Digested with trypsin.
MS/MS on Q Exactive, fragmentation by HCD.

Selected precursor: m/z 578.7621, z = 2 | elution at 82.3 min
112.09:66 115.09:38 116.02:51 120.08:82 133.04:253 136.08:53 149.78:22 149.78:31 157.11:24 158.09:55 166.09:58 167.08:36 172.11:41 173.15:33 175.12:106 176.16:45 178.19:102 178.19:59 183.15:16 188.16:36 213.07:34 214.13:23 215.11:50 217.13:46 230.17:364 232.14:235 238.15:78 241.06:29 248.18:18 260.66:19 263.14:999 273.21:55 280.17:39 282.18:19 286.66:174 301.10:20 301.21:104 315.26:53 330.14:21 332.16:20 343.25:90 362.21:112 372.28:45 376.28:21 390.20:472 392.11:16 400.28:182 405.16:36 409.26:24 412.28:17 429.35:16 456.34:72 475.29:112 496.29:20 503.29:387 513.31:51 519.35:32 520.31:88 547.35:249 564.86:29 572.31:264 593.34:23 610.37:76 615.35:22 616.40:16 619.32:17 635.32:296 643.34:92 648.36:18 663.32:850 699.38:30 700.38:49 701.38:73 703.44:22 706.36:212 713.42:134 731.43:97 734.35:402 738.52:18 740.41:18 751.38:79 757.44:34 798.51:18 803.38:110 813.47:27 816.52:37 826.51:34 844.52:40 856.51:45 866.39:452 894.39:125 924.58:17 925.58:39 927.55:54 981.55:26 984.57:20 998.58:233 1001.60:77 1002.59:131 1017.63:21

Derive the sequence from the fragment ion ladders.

The uncharged mass of the precursor at m/z 578.7621 (2+) is 1155.510 Da.

We read the b series from the N-terminus, starting from a proton (1.007):
b1 390.20: +389.19 = C(+57.02) with the terminal +229.16
b2 503.29: +113.09 = L/I
b3 663.32: +160.03 = C(+57.02)
b4 734.35: +71.03 = A
b5 894.39: +160.04 = C(+57.02)
End of the b ladder to MH+ - H2O: 244.12 = a mass that would fit F + P, or L/I + M

From these steps alone: [TMT6plex]-C[Carbamidomethyl]LC[Carbamidomethyl]AC[Carbamidomethyl]<244.12>. Any L could be I.

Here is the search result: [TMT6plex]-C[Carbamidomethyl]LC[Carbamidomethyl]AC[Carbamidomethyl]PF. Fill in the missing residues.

PF weighs 244.121, for the gap of 244.12.
The whole peptide comes to 1155.508 Da, against 1155.510 measured.

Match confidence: very high
Peak assignments: 120.08: imm. F; 133.04: imm. C(cam); 166.09: y1; 230.17: cleaved tag; 263.14: y2; 362.21: a1; 390.20: b1; 392.11: internal-C[Carbamidomethyl]AC[Carbamidomethyl]; 405.16: y3-H2O; 475.29: a2; 503.29: b2; 635.32: a3; 663.32: b3; 706.36: a4; 734.35: b4; 866.39: a5; 894.39: b5